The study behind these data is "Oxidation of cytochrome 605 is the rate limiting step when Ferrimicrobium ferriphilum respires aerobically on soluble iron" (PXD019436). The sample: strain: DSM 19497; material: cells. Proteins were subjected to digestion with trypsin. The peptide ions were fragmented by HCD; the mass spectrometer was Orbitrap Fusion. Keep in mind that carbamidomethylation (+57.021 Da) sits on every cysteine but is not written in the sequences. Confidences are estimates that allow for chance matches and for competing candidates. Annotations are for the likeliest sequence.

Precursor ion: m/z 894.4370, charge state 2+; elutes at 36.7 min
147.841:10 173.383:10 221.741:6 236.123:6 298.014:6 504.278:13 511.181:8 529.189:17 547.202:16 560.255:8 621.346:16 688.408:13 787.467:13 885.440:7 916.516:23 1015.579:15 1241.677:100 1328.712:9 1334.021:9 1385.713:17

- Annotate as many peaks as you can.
  y_4+ at 504.278; y_6+ +AI at 688.408; y_7+ +V at 787.467; y_8+ +Q(deam) at 916.516; y_9+ +V at 1015.579; y_11+ +PE at 1241.677; y_11++ at 621.346; y_12+ +S at 1328.712; y_13+ +G at 1385.713; b_6+ at 547.202; b_6-H2O+ at 529.189; precursor-H2O++ at 885.440

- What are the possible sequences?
  1) EGDTGSPEVQ(deam)VAILTDR (confidence 99%)